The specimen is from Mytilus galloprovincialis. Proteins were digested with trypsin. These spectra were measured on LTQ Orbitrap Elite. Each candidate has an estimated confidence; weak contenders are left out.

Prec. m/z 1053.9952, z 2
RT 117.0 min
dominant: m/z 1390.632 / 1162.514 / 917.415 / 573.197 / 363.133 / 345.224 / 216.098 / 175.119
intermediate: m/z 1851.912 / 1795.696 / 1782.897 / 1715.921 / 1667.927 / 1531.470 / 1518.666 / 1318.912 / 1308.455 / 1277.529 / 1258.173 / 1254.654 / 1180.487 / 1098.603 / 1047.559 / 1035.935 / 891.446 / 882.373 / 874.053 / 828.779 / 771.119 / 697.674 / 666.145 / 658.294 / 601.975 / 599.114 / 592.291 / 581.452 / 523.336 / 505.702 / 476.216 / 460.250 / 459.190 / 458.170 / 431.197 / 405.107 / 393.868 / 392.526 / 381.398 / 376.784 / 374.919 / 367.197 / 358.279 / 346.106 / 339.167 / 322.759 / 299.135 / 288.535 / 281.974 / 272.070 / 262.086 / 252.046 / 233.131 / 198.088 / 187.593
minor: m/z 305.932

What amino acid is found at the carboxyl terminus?
That is arginine (R).

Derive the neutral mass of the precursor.
The expression (m/z − 1.00728) × 2 evaluates to 2105.976 Da.

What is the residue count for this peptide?
Residues: 19.

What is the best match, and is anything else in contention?
TNM[Oxidation]LLQLDGSTPAC[Carbamidomethyl]EDIGR
Est. probability: 99%

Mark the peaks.
m/z 175.12: y1
m/z 198.09: b2-18
m/z 216.10: b2
m/z 262.09: internal-NM[Oxidation]
m/z 299.14: b3-64
m/z 345.22: y3
m/z 346.11: b3-17
m/z 363.13: b3
m/z 405.11: internal-C[Carbamidomethyl]ED
m/z 458.17: internal-PAC[Carbamidomethyl]E
m/z 459.19: b4-17
m/z 460.25: y4
m/z 476.22: b4
m/z 573.20: internal-PAC[Carbamidomethyl]ED
m/z 917.42: y8
m/z 1162.51: y11
m/z 1277.53: y12
m/z 1390.63: y13

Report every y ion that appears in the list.
y1, y3, y4, y8, y11, y12 and y13.

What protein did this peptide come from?
Cadherin EGF LAG seven-pass G-type receptor 1 (MGAL_10B058960, A0A8B6F1B6), residues 3110 to 3128.

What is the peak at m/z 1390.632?
m/z 1390.632 corresponds to y13, i.e. the last 13 residues (LDGSTPACEDIGR), charge 1+.